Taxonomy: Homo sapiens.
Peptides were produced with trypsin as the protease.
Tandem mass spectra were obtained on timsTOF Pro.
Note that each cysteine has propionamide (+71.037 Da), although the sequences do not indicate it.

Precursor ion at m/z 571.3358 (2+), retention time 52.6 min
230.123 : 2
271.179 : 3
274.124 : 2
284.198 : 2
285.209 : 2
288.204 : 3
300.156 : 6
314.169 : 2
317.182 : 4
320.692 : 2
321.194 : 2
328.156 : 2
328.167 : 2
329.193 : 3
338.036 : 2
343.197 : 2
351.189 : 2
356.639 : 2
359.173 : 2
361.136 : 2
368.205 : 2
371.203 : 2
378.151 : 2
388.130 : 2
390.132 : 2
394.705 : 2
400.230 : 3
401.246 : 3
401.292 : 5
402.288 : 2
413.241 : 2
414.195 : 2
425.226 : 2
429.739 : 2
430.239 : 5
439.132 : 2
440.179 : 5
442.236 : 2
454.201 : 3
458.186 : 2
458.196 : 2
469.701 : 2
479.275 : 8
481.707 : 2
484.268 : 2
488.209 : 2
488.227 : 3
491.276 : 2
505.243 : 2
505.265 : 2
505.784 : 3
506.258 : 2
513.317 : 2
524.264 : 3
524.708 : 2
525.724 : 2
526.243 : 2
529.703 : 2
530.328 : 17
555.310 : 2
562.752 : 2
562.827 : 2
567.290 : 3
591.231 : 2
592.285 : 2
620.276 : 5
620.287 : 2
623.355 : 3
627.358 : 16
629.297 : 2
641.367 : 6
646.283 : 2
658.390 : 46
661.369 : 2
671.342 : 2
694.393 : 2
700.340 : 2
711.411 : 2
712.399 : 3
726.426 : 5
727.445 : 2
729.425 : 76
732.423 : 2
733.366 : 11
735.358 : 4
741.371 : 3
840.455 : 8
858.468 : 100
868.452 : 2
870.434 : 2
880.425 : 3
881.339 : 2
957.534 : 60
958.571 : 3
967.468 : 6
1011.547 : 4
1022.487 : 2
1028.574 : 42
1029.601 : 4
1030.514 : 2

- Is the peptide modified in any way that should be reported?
  No, nothing to report.

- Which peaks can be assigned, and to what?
  288.20: y2
401.29: y3
530.33: y4
658.39: y5
729.43: y6
858.47: y7
429.74: y7++
957.53: y8
479.28: y8++
1028.57: y9
284.20: b3
413.24: b4
741.37: b7
271.18: y2-NH3
641.37: y5-NH3
320.69: y5-H2O++
711.41: y6-H2O
712.40: y6-NH3
840.46: y7-H2O
1011.55: y9-NH3
505.78: y9-H2O++
562.83: prec-NH3++
300.16: AVE internal
458.19: EAQE internal

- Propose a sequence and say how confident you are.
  {"IAVEAQEILR": "99%"}

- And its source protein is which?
  Flotillin-2 (FLOT2, Q14254), residues 268 to 277.

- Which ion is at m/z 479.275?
  m/z: 479.275 | Ion: y8++ | Description: the last 8 residues (VEAQEILR), charge 2+